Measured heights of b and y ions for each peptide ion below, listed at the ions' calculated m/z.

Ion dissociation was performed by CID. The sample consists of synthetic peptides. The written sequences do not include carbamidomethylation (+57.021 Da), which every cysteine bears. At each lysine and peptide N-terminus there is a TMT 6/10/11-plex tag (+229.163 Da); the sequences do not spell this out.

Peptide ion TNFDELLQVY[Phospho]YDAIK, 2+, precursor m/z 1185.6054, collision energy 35
peak 376.276 45 y(1)
peak 445.261 5 b(2)
peak 489.360 22 y(2)
peak 560.397 39 y(3)
peak 590.796 14 y(7)(2+)
peak 592.329 5 b(3)
peak 654.826 13 y(8)(2+)
peak 675.424 14 y(4)
peak 707.356 42 b(4)
peak 711.368 4 y(9)(2+)
peak 767.910 6 y(10)(2+)
peak 832.431 15 y(11)(2+)
peak 836.399 35 b(5)
peak 838.487 26 y(5)
peak 889.944 14 y(12)(2+)
peak 949.483 69 b(6)
peak 963.479 25 y(13)(2+)
peak 1020.500 82 y(14)(2+)
peak 1062.567 90 b(7)
peak 1081.517 100 y(6)
peak 1190.625 27 b(8)
peak 1289.694 53 b(9)
peak 1308.644 11 y(8)
peak 1421.728 44 y(9)
peak 1532.724 19 b(10)
peak 1534.812 17 y(10)
peak 1663.855 10 y(11)
peak 1695.787 22 b(11)
peak 1778.881 5 y(12)
peak 1810.814 30 b(12)
peak 1881.851 8 b(13)
peak 1925.950 4 y(13)
peak 1994.935 21 b(14)

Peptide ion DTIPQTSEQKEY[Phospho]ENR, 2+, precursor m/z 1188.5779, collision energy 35
peak 345.197 5 b(1)
peak 418.204 6 y(3)
peak 446.245 19 b(2)
peak 559.329 33 b(3)
peak 656.382 3 b(4)
peak 661.234 6 y(4)
peak 702.822 5 y(8)(2+)
peak 746.338 4 y(9)(2+)
peak 784.440 14 b(5)
peak 790.277 11 y(5)
peak 793.943 6 b(10)(2+)
peak 796.861 2 y(10)(2+)
peak 858.464 4 b(11)(2+)
peak 860.891 15 y(11)(2+)
peak 885.488 16 b(6)
peak 909.417 22 y(12)(2+)
peak 965.959 8 y(13)(2+)
peak 972.520 24 b(7)
peak 979.979 3 b(12)(2+)
peak 1016.483 100 y(14)(2+)
peak 1044.501 18 b(13)(2+)
peak 1101.562 29 b(8)
peak 1147.535 39 y(6)
peak 1229.621 4 b(9)
peak 1275.593 7 y(7)
peak 1404.636 5 y(8)
peak 1491.668 4 y(9)
peak 1586.879 7 b(10)
peak 1592.715 15 y(10)
peak 1715.922 4 b(11)
peak 1720.774 17 y(11)
peak 1817.827 60 y(12)

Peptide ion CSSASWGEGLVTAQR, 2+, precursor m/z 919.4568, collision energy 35
peak 303.178 2 y(2)
peak 374.215 5 y(3)
peak 390.201 21 b(1)
peak 475.262 17 y(4)
peak 477.233 16 b(2)
peak 564.265 31 b(3)
peak 574.331 12 y(5)
peak 602.309 2 y(11)(2+)
peak 635.302 35 b(4)
peak 687.415 8 y(6)
peak 722.334 44 b(5)
peak 724.860 1 y(14)(2+)
peak 744.436 100 y(7)
peak 873.479 26 y(8)
peak 908.413 10 b(6)
peak 930.500 40 y(9)
peak 965.435 17 b(7)
peak 1094.477 69 b(8)
peak 1116.580 42 y(10)
peak 1151.499 29 b(9)
peak 1203.612 51 y(11)
peak 1264.583 34 b(10)
peak 1274.649 25 y(12)
peak 1361.681 25 y(13)
peak 1363.651 34 b(11)
peak 1448.713 36 y(14)
peak 1464.699 10 b(12)
peak 1535.736 4 b(13)
peak 1663.795 15 b(14)

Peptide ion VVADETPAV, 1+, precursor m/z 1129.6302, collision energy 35
peak 329.239 4 b(1)
peak 428.307 10 b(2)
peak 499.344 10 b(3)
peak 516.266 2 y(5)
peak 614.371 70 b(4)
peak 743.414 61 b(5)
peak 801.399 2 y(8)
peak 844.461 100 b(6)
peak 941.514 3 b(7)
peak 1012.551 25 b(8)

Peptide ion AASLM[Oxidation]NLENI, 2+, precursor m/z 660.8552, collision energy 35
peak 246.145 33 y(2)
peak 301.207 5 b(1)
peak 372.244 17 b(2)
peak 375.187 17 y(3)
peak 459.276 17 b(3)
peak 488.271 9 y(4)
peak 572.361 40 b(4)
peak 602.314 19 y(5)
peak 719.396 31 b(5)
peak 749.350 7 y(6)
peak 833.439 31 b(6)
peak 946.523 71 b(7)
peak 949.466 5 y(8)
peak 1020.503 2 y(9)
peak 1075.566 100 b(8)
peak 1189.608 3 b(9)

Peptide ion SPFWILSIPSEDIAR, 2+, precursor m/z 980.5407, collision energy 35
peak 317.202 15 b(1)
peak 359.240 19 y(3)
peak 474.267 10 y(4)
peak 561.323 13 b(3)
peak 603.310 1 y(5)
peak 690.342 2 y(6)
peak 747.403 43 b(4)
peak 787.394 100 y(7)
peak 822.443 2 y(14)(2+)
peak 860.487 61 b(5)
peak 900.479 22 y(8)
peak 973.571 9 b(6)
peak 987.511 29 y(9)
peak 1060.603 27 b(7)
peak 1100.595 69 y(10)
peak 1173.687 20 b(8)
peak 1213.679 40 y(11)
peak 1399.758 19 y(12)
peak 1486.814 5 b(11)
peak 1546.826 4 y(13)
peak 1601.841 17 b(12)
peak 1643.879 66 y(14)
peak 1714.925 1 b(13)
peak 1785.962 4 b(14)

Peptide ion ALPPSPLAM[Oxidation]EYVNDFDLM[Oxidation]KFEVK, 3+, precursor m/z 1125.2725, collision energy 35
peak 376.276 6 y(1)
peak 414.291 28 b(2)
peak 475.344 6 y(2)
peak 684.920 22 y(7)(2+)
peak 695.429 6 b(5)
peak 751.455 6 y(4)
peak 815.968 11 y(9)(2+)
peak 1061.568 6 y(13)(2+)
peak 1368.833 6 y(7)
peak 1383.710 6 y(19)(2+)
peak 1432.237 11 y(20)(2+)
peak 1450.237 44 b(21)(2+)
peak 1480.763 100 y(21)(2+)
peak 1499.771 11 b(22)(2+)
peak 1537.305 11 y(22)(2+)
peak 1743.882 6 b(14)

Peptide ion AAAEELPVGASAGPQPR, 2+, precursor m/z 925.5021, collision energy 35
peak 272.172 1 y(2)
peak 301.207 7 b(1)
peak 372.244 11 b(2)
peak 443.282 10 b(3)
peak 497.283 2 y(4)
peak 554.305 6 y(5)
peak 572.324 21 b(4)
peak 625.342 4 y(6)
peak 701.367 59 b(5)
peak 712.374 8 y(7)
peak 783.411 3 y(8)
peak 814.451 61 b(6)
peak 840.432 14 y(9)
peak 911.504 2 b(7)
peak 939.501 3 y(10)
peak 1010.572 8 b(8)
peak 1036.553 100 y(11)
peak 1067.593 4 b(9)
peak 1138.631 6 b(10)
peak 1149.637 28 y(12)
peak 1225.663 4 b(11)
peak 1278.680 22 y(13)
peak 1296.700 3 b(12)
peak 1353.721 4 b(13)
peak 1407.723 13 y(14)
peak 1478.760 13 y(15)
peak 1549.797 13 y(16)
peak 1578.833 4 b(15)
peak 1675.885 1 b(16)

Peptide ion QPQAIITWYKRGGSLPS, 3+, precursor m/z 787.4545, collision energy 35
peak 358.229 14 b(1)
peak 515.814 1 y(8)(2+)
peak 583.340 2 b(3)
peak 597.346 2 y(9)(2+)
peak 654.377 6 b(4)
peak 673.363 9 y(7)
peak 690.385 4 y(10)(2+)
peak 740.909 6 y(11)(2+)
peak 767.461 17 b(5)
peak 797.451 1 y(12)(2+)
peak 844.500 10 b(10)(2+)
peak 853.993 4 y(13)(2+)
peak 880.545 5 b(6)
peak 889.512 4 y(14)(2+)
peak 922.551 2 b(11)(2+)
peak 951.062 2 b(12)(2+)
peak 953.541 2 y(15)(2+)
peak 979.572 2 b(13)(2+)
peak 981.593 6 b(7)
peak 1002.067 100 y(16)(2+)
peak 1023.088 5 b(14)(2+)
peak 1030.621 4 y(8)
peak 1079.630 8 b(15)(2+)
peak 1193.684 3 y(9)
peak 1379.763 2 y(10)
peak 1480.811 2 y(11)
peak 1593.895 1 y(12)

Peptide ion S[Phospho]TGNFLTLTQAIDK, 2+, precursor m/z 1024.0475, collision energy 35
peak 376.276 80 y(1)
peak 397.169 7 b(1)
peak 491.303 21 y(2)
peak 498.216 2 b(2)
peak 555.238 3 b(3)
peak 604.387 16 y(3)
peak 669.281 13 b(4)
peak 675.424 26 y(4)
peak 689.911 3 y(10)(2+)
peak 746.932 2 y(11)(2+)
peak 803.482 19 y(5)
peak 816.349 21 b(5)
peak 825.967 3 y(13)(2+)
peak 904.530 57 y(6)
peak 929.433 100 b(6)
peak 1030.481 1 b(7)
peak 1118.662 51 y(8)
peak 1143.565 5 b(8)
peak 1231.746 29 y(9)
peak 1372.671 3 b(10)
peak 1378.814 16 y(10)
peak 1443.708 6 b(11)
peak 1492.857 7 y(11)
peak 1549.879 9 y(12)
peak 1556.792 14 b(12)
peak 1650.926 13 y(13)
peak 1671.819 28 b(13)

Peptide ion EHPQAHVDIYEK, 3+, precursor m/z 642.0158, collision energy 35
peak 248.639 5 b(2)(2+)
peak 297.166 1 b(3)(2+)
peak 334.694 2 y(3)(2+)
peak 359.213 5 b(1)
peak 361.195 8 b(4)(2+)
peak 376.276 19 y(1)
peak 396.714 12 b(5)(2+)
peak 465.243 82 b(6)(2+)
peak 496.272 24 b(2)
peak 498.284 1 y(6)(2+)
peak 505.318 25 y(2)
peak 514.777 55 b(7)(2+)
peak 566.814 17 y(7)(2+)
peak 572.291 100 b(8)(2+)
peak 593.324 4 b(3)
peak 602.332 12 y(8)(2+)
peak 628.833 42 b(9)(2+)
peak 666.361 2 y(9)(2+)
peak 668.382 49 y(3)
peak 710.365 12 b(10)(2+)
peak 714.888 27 y(10)(2+)
peak 721.383 14 b(4)
peak 774.886 24 b(11)(2+)
peak 781.466 25 y(4)
peak 783.417 6 y(11)(2+)
peak 792.420 21 b(5)
peak 896.493 61 y(5)
peak 929.479 3 b(6)
peak 995.561 17 y(6)
peak 1132.620 2 y(7)
peak 1203.657 1 y(8)

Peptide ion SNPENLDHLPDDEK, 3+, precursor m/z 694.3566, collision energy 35
peak 376.276 3 y(1)
peak 416.716 3 y(5)(2+)
peak 431.245 2 b(2)
peak 505.318 12 y(2)
peak 620.345 9 y(3)
peak 625.322 81 b(9)(2+)
peak 657.341 4 b(4)
peak 673.849 2 b(10)(2+)
peak 712.865 3 y(10)(2+)
peak 731.362 4 b(11)(2+)
peak 735.372 2 y(4)
peak 771.383 2 b(5)
peak 788.876 9 b(12)(2+)
peak 825.912 1 y(12)(2+)
peak 832.425 100 y(5)
peak 853.397 2 b(13)(2+)
peak 884.468 4 b(6)
peak 945.509 7 y(6)
peak 999.494 22 b(7)
peak 1136.553 3 b(8)
peak 1249.637 1 b(9)